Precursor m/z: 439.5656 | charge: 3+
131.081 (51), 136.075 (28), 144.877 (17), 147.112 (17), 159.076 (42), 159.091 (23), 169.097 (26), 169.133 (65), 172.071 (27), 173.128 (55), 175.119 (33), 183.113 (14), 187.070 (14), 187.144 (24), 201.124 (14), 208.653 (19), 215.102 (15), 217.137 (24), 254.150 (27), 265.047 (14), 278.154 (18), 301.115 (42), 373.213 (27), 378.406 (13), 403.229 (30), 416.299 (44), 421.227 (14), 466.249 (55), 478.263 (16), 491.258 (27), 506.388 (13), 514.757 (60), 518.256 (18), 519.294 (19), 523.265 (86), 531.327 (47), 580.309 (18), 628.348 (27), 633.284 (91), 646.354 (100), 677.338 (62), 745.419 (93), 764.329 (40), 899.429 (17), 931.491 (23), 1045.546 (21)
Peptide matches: {"GTINGEVDDLRK": "99%"}
Precursor mass error: +1.3 ppm | Cleavages seen: 8 of 11 | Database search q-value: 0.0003 | Protein match: EMILIN-2 (Emilin2, Q8K482) | Protein positions: 482-493 | Taxon: Mus musculus | Measured neutral mass: 1315.675 Da | Order not fixed by the main ion series: G1-T2, G5-E6, L10-R11
Interpreted peaks:
  147.112 y1
  416.299 y3
  208.653 y3++
  531.327 y4
  646.354 y5
  745.419 y6
  373.213 y6++
  931.491 y8
  466.249 y8++
  1045.546 y9
  523.265 y9++
  159.076 b2
  628.348 y5-H2O
  514.757 y9-NH3++
  254.150 b3-H2O
  131.081 a2
  172.071 int. NG
  187.070 int. GE
  215.102 int. VD
  301.115 int. NGE

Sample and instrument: organism=Mus musculus. Proteins were subjected to digestion with trypsin. The fragmentation method was HCD, and the measurements were made on Q Exactive.